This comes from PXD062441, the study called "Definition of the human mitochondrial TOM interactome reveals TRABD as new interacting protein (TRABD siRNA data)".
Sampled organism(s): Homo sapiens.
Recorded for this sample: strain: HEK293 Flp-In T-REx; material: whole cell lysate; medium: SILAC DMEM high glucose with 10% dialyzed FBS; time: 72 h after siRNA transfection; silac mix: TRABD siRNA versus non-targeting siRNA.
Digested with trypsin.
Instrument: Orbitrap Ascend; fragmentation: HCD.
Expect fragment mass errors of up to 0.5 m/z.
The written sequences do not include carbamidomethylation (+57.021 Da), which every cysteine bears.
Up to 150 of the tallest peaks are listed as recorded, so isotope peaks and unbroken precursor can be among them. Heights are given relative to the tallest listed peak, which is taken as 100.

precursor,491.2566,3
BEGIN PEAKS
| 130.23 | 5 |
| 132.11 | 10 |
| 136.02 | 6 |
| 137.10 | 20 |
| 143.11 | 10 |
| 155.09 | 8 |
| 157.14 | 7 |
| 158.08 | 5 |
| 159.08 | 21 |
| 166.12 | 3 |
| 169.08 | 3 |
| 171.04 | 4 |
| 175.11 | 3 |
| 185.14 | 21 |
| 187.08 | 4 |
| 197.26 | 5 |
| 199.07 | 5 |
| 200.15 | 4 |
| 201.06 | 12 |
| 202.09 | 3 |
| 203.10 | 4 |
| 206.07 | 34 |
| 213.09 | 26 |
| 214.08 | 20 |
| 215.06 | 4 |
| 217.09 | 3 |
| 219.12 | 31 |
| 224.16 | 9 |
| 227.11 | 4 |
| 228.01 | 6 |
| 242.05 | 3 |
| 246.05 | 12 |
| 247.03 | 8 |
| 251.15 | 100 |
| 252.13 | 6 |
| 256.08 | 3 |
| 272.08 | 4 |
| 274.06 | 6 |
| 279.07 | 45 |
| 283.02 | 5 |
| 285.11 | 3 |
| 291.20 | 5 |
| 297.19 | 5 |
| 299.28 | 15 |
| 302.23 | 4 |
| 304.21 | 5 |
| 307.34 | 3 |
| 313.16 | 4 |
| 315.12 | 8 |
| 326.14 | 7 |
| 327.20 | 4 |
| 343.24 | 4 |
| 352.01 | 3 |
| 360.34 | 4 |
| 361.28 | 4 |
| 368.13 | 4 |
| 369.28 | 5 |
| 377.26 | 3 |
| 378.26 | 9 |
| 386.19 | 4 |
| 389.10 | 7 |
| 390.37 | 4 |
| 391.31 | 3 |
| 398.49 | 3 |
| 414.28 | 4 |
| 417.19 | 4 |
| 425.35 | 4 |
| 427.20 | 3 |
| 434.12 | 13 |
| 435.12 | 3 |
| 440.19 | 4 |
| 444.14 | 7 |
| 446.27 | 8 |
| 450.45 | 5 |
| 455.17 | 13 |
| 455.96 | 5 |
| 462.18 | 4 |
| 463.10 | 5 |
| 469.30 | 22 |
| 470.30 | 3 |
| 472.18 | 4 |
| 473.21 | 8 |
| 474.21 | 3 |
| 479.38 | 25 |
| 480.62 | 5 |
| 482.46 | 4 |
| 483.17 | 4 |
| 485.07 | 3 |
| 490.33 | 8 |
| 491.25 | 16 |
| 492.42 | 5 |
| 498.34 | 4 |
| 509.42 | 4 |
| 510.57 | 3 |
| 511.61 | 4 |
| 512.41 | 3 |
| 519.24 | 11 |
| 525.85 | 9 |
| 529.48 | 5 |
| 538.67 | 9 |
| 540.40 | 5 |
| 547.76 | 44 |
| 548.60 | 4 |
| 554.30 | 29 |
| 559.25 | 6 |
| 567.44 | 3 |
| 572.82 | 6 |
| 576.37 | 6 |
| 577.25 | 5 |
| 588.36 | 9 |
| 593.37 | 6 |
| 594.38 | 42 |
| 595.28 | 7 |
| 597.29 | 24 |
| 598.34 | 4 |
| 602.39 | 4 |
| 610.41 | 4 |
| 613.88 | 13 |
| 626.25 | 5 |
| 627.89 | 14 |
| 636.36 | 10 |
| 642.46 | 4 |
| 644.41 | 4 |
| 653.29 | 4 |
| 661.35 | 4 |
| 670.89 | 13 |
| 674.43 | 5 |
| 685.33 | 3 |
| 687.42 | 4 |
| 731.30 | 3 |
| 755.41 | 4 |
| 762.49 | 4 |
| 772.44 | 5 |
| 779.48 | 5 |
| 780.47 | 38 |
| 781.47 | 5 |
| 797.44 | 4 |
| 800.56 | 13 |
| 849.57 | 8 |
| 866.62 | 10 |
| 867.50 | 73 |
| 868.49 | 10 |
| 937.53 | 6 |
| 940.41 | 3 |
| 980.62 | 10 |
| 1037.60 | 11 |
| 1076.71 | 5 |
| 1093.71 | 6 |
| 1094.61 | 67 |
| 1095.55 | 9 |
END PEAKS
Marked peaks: y1 (155.09), immonium W (159.08), a2 (251.15), b2 (279.07), y2 (291.20), y3 or b3 (378.26), y4 (479.38), y9++ (519.24), b10++ or y10++ (547.76), y11-H2O++ (588.36), y5 (594.38), y5 isotope (595.28), y11++ (597.29), y12++ (670.89), y6 (780.47), y6 isotope (781.47), y7 (867.50), y7 isotope (868.49), y8 (980.62), y9 (1037.60), y10 (1094.61), y10 isotope (1095.55)
Candidate peptides:
1. MFVGGLSWDTSK[Label:13C(6)15N(2)]K[Label:13C(6)15N(2)] (0.99)
Formula: C54[13C]12H102N12[15N]4O19S
Calculated monoisotopic mass: 1470.7512 Da
Precursor error: -2.2 ppm
Intensity explained: 40%
Cleavages seen: 11 of 12
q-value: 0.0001
Protein's organism: Homo sapiens
Precursor neutral mass: 1470.748 Da
Order not shown by the fragments: T10-S11